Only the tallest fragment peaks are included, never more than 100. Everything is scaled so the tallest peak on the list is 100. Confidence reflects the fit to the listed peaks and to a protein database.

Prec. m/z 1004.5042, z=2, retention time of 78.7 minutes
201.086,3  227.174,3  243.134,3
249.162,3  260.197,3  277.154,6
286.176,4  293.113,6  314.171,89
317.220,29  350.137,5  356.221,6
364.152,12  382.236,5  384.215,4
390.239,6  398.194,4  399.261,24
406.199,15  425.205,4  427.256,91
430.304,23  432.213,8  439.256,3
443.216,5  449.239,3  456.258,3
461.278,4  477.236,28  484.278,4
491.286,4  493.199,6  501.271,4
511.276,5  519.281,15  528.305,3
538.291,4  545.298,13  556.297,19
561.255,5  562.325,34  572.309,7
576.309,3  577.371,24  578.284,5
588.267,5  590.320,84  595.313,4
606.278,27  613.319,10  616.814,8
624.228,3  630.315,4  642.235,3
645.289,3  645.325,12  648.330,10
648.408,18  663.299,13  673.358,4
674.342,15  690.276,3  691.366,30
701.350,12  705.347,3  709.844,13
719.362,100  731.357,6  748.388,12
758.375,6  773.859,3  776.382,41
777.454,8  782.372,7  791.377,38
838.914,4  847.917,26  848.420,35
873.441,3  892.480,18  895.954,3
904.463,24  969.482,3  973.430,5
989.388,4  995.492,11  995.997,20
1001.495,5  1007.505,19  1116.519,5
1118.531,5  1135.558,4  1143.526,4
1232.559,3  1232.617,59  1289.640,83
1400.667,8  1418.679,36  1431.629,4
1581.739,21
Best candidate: AELLYEGPQDDEAFLGIK
Probability: 0.99
Alternatives: nothing close
Modifications: none | Chemical formula: C91H138N20O31 | Monoisotopic mass: 2006.9837 Da | Precursor mass error: +5.1 ppm | Intensity explained: 80% | Bond coverage: 15 of 17 | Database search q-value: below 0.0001 | Residues whose order the peaks leave open: A1-E2, I17-K18
Marked peaks: 201.086 (b2); 227.174 (internal-LL); 243.134 (internal-EL); 249.162 (internal-LY-CO); 260.197 (y2); 277.154 (internal-LY); 286.176 (a3); 293.113 (internal-YE); 314.171 (b3); 317.220 (y3); 350.137 (internal-YEG); 356.221 (internal-ELL); 390.239 (internal-LLY); 399.261 (a4); 406.199 (internal-LYE); 427.256 (b4); 430.304 (y4); 519.281 (internal-ELLY); 562.325 (a5); 572.309 (b5-H2O); 577.371 (y5); 590.320 (b5); 616.814 (y11(2+)); 645.325 (y12(2+)); 648.408 (y6); 691.366 (a6); 701.350 (b6-H2O); 709.844 (y13(2+)); 719.362 (b6); 748.388 (a7); 758.375 (b7-H2O); 776.382 (b7); 777.454 (y7); 782.372 (y14-H2O(2+)); 791.377 (y14(2+)); 838.914 (y15-H2O(2+)); 847.917 (y15(2+)); 848.420 (y15(2+) iso1); 873.441 (b8); 892.480 (y8); 895.954 (y16-NH3(2+)); 904.463 (y16(2+)); 995.492 (precursor-H2O(2+)); 995.997 (precursor-NH3(2+)); 1001.495 (b9); 1007.505 (y9); 1116.519 (b10); 1118.531 (y10-NH3); 1135.558 (y10); 1232.617 (y11); 1289.640 (y12); 1400.667 (y13-H2O); 1418.679 (y13); 1431.629 (b13); 1581.739 (y14)

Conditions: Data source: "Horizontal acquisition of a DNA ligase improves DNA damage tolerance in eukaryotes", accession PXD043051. The specimen is from Adineta vaga. The sample: material: whole animal soluble protein extract. Digestion was done with trypsin. Instrument of acquisition: timsTOF Pro.